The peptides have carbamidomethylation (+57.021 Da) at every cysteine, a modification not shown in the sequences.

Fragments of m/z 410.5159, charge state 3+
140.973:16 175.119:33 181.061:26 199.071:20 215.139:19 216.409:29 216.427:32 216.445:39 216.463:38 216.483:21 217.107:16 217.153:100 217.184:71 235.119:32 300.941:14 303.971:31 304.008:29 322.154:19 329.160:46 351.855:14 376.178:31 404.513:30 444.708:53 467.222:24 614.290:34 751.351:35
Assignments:
- 175.119: y1+ +R
- 467.222: y3+ +YE
- 614.290: y4+ +F
- 751.351: y5+ +H
- 376.178: y5++
- 444.708: y6++ +H
- 329.160: y7+++ +P
- 404.513: prec-H2O+++
Peptide: EDPHHFYER
Probability correct: 0.99
PTMs: none
Chemical formula: C55H72N16O17
Theoretical neutral mass: 1228.5261 Da
Precursor mass error: -0.2 ppm
Backbone bonds with an ion: 6 of 8
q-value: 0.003
Precursor neutral mass: 1228.526 Da
Stretches of unproven order: E1-D2, Y7-E8

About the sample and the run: Sample organism: Danio rerio. Digestion was done with trypsin. The peptide ions were fragmented by HCD; the mass spectrometer was Q Exactive HF.